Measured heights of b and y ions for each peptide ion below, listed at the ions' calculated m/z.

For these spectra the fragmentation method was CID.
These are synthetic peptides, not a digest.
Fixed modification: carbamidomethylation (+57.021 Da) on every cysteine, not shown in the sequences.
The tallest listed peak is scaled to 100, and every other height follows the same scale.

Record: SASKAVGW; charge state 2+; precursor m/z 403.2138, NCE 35
159.076; 30 b2
205.097; 13 y1
246.108; 2 b3
262.119; 31 y2
324.179; 3 y6(2+)
359.698; 2 y7(2+)
361.187; 4 y3
374.203; 2 b4
432.224; 2 y4
445.241; 4 b5
544.309; 33 b6
560.319; 5 y5
601.330; 12 b7
647.351; 100 y6
718.388; 1 y7

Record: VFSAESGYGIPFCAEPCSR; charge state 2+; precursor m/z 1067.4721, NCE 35
519.234; 13 y4
648.277; 3 y5
719.314; 3 y6
841.373; 4 b8
879.345; 5 y7
898.394; 4 b9
944.404; 2 y17(2+)
1011.478; 36 b10
1123.466; 100 y9
1236.550; 3 y10
1255.599; 2 b12
1293.571; 14 y11
1415.630; 1 b13
1456.635; 3 y12
1486.667; 2 b14
1513.656; 3 y13
1600.688; 3 y14
1615.710; 9 b15

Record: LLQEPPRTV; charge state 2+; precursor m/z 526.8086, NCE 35
219.134; 2 y2
227.175; 10 b2
285.174; 17 y5(2+)
355.234; 20 b3
375.235; 2 y3
413.725; 65 y7(2+)
417.745; 2 b7(2+)
468.269; 17 b8(2+)
470.267; 8 y8(2+)
472.288; 8 y4
484.277; 51 b4
569.341; 100 y5
581.329; 2 b5
678.382; 1 b6
698.383; 37 y6
826.442; 18 y7
834.483; 3 b7

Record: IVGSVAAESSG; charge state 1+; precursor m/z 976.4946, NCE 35
357.213; 3 b4
450.183; 3 y5
456.282; 8 b5
521.220; 30 y6
527.319; 21 b6
598.356; 18 b7
620.289; 3 y7
727.398; 100 b8
764.342; 63 y9
814.430; 76 b9
901.463; 61 b10

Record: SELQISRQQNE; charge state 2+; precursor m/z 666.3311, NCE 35
217.082; 7 b2
262.103; 16 y2
330.166; 11 b3
390.162; 9 y3
458.225; 25 b4
471.754; 4 b8(2+)
501.752; 9 y8(2+)
518.221; 39 y4
535.783; 21 b9(2+)
558.294; 29 y9(2+)
571.309; 55 b5
592.805; 100 b10(2+)
622.815; 14 y10(2+)
658.341; 52 b6
674.322; 32 y5
761.354; 75 y6
814.442; 38 b7
874.438; 29 y7
942.500; 43 b8
1002.496; 23 y8
1070.559; 55 b9
1184.602; 2 b10

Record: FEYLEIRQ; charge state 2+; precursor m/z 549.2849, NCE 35
277.118; 56 b2
303.178; 22 y2
411.229; 11 y6(2+)
416.262; 42 y3
440.182; 36 b3
475.751; 2 y7(2+)
476.250; 8 b7(2+)
545.304; 3 y4
658.388; 36 y5
682.308; 15 b5
795.392; 12 b6
821.452; 100 y6
950.494; 2 y7
951.493; 26 b7

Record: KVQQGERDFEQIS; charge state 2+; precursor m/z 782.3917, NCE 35
544.778; 1 b9(2+)
609.299; 9 b10(2+)
623.304; 1 y5
670.352; 2 b6
673.328; 47 b11(2+)
729.870; 100 b12(2+)
738.330; 2 y6
826.453; 2 b7
894.432; 5 y7
941.480; 12 b8
1080.496; 6 y9
1088.548; 4 b9
1208.554; 3 y10
1217.591; 10 b10
1336.613; 4 y11
1345.650; 2 b11
1435.681; 3 y12

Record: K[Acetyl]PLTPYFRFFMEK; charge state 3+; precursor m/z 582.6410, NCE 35
268.166; 5 b2
381.250; 8 b3
407.196; 1 y3
482.297; 5 b4
554.264; 7 y4
596.829; 1 b9(2+)
632.813; 20 y9(2+)
670.364; 3 b10(2+)
683.337; 22 y10(2+)
701.333; 1 y5
735.884; 4 b11(2+)
739.879; 41 y11(2+)
788.405; 100 y12(2+)
800.405; 18 b12(2+)
1264.618; 3 y9

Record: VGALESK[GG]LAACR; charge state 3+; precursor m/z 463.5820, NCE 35
157.097; 10 b2
175.119; 2 y1
203.597; 1 y3(2+)
228.134; 10 b3
239.116; 7 y4(2+)
295.658; 11 y5(2+)
335.150; 13 y2
341.218; 11 b4
400.219; 9 b7(2+)
406.187; 85 y3
416.727; 9 y6(2+)
456.761; 15 b8(2+)
470.261; 15 b5
477.224; 100 y4
492.280; 19 b9(2+)
524.764; 21 y8(2+)
527.798; 3 b10(2+)
557.293; 11 b6
581.306; 35 y9(2+)
590.308; 34 y5
607.814; 4 b11(2+)
616.824; 37 y10(2+)
645.335; 90 y11(2+)
799.431; 6 b7
912.515; 4 b8
919.478; 1 y7

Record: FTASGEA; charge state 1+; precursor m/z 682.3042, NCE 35
219.098; 1 y2
249.123; 3 b2
276.119; 1 y3
320.160; 2 b3
363.151; 14 y4
407.193; 15 b4
434.188; 24 y5
464.214; 11 b5
535.236; 3 y6
593.257; 100 b6

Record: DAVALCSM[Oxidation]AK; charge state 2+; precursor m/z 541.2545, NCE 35
187.071; 17 b2
218.150; 3 y2
286.140; 39 b3
357.177; 28 b4
363.170; 1 y6(2+)
365.185; 8 y3
398.688; 5 y7(2+)
448.222; 49 y8(2+)
452.217; 22 y4
470.261; 32 b5
483.741; 3 y9(2+)
612.248; 62 y5
630.292; 12 b6
717.324; 3 b7
725.332; 51 y6
796.369; 100 y7
864.359; 4 b8
895.438; 6 y8
935.396; 6 b9

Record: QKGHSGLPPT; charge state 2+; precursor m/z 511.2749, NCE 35
217.118; 15 y2
314.171; 100 y3
403.219; 7 b8(2+)
451.241; 52 b4
484.277; 15 y5
571.309; 4 y6
708.367; 41 y7
765.389; 7 y8
805.432; 7 b8
902.484; 4 b9

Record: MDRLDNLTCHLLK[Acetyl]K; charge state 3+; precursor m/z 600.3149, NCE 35
316.147; 1 b5(2+)
317.218; 28 y2
340.726; 23 y5(2+)
373.169; 5 b6(2+)
403.176; 4 b3
420.742; 15 y6(2+)
429.711; 3 b7(2+)
430.302; 41 y3
471.266; 39 y7(2+)
480.234; 13 b8(2+)
516.260; 4 b4
527.807; 11 y8(2+)
543.386; 51 y4
560.250; 5 b9(2+)
584.829; 53 y9(2+)
628.779; 38 b10(2+)
631.287; 63 b5
642.342; 11 y10(2+)
680.445; 47 y5
685.321; 57 b11(2+)
698.884; 9 y11(2+)
741.863; 46 b12(2+)
745.330; 27 b6
776.935; 3 y12(2+)
826.916; 100 b13(2+)
834.448; 4 y13(2+)
840.476; 46 y6
858.414; 28 b7
941.524; 33 y7
959.461; 17 b8
1054.608; 4 y8
1119.492; 17 b9
1256.551; 2 b10
1482.719; 1 b12

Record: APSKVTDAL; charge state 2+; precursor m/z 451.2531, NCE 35
132.102; 5 y1
169.097; 11 b2
203.139; 8 y2
256.129; 1 b3
292.674; 1 b6(2+)
318.166; 5 y3
350.187; 7 b7(2+)
367.208; 4 y7(2+)
384.224; 5 b4
385.706; 38 b8(2+)
415.735; 100 y8(2+)
419.214; 11 y4
483.293; 6 b5
518.282; 2 y5
584.340; 13 b6
646.377; 3 y6
699.367; 13 b7
733.409; 35 y7
770.404; 44 b8
830.462; 3 y8